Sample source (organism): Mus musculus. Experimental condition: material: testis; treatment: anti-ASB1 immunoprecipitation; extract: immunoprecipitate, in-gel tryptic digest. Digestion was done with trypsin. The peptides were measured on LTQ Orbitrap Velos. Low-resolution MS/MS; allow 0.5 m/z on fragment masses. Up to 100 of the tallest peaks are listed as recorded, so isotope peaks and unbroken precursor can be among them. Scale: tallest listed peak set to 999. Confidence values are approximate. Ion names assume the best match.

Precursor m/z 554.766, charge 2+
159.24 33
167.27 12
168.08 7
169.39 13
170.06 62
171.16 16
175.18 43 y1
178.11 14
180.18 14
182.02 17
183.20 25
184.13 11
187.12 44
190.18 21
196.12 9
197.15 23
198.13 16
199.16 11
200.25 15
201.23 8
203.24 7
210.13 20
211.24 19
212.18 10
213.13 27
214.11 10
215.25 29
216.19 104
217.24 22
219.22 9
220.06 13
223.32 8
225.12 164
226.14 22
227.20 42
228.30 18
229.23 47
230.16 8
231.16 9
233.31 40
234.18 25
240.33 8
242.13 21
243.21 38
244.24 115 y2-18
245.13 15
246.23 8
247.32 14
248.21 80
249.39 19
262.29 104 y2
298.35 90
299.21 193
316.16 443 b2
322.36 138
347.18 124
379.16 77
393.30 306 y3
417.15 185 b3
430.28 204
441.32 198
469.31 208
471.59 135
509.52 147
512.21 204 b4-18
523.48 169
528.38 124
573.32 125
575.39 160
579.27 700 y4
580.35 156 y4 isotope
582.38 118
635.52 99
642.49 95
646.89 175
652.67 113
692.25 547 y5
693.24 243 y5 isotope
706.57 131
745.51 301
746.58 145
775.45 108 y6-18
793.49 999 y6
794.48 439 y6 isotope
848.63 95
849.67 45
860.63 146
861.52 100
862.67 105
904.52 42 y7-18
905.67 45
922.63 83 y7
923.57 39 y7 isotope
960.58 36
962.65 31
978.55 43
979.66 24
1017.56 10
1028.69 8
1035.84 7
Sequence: WETIWMSR, probability 99%
PTMs: none
Monoisotopic mass: 1107.5172 Da
Backbone bonds with an ion: 7 of 7
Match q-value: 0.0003
From protein: Intraflagellar transport protein 122 homolog (Ift122, E9Q9G8)
Residues: 190-197
Organism: Mus musculus
Precursor neutral mass: 1107.517 Da
Order taken from the database: none